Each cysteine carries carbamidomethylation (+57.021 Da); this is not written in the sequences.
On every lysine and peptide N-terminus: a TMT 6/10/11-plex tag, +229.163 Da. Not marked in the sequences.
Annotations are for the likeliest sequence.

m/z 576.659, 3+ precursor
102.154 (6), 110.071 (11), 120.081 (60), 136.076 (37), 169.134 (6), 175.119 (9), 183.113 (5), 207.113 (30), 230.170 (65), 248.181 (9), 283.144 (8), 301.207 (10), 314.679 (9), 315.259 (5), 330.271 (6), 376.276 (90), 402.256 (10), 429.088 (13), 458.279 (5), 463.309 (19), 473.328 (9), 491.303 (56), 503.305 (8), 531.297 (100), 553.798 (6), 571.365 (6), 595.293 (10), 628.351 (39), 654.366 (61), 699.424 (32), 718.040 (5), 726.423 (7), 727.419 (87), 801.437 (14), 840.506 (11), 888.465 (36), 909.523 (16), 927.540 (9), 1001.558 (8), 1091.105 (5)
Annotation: 376.276 -> y1; 491.303 -> y2; 654.366 -> y3; 801.437 -> y4; 888.465 -> y5; 1001.558 -> y6; 301.207 -> b1; 402.256 -> b2; 531.297 -> b3; 628.351 -> b4; 727.419 -> b5; 840.506 -> b6; 927.540 -> b7; 909.523 -> b7-H2O; 503.305 -> a3; 699.424 -> a5; 120.081 -> imm(F); 136.076 -> imm(Y); 230.170 -> cleaved tag
Potential peptides: {"ATEPVISFYDK": "99%"}
Calculated mass: 1726.9547 Da; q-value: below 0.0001; Observed mass: 1726.955 Da

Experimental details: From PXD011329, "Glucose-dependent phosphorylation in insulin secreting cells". Origin (species): Rattus norvegicus. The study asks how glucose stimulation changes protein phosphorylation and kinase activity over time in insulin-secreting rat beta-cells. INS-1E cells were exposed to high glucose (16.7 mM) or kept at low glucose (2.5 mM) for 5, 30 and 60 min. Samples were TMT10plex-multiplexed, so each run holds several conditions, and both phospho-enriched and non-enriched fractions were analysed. Experimental condition: strain: INS-1E; material: cell lysate; medium: Krebs-Ringer bicarbonate HEPES buffer; multiplexed conditions: high glucose 16.7 mM and low glucose 2.5 mM at 5, 30 and 60 min. Proteolysis was carried out with trypsin. Recorded on LTQ Orbitrap Elite.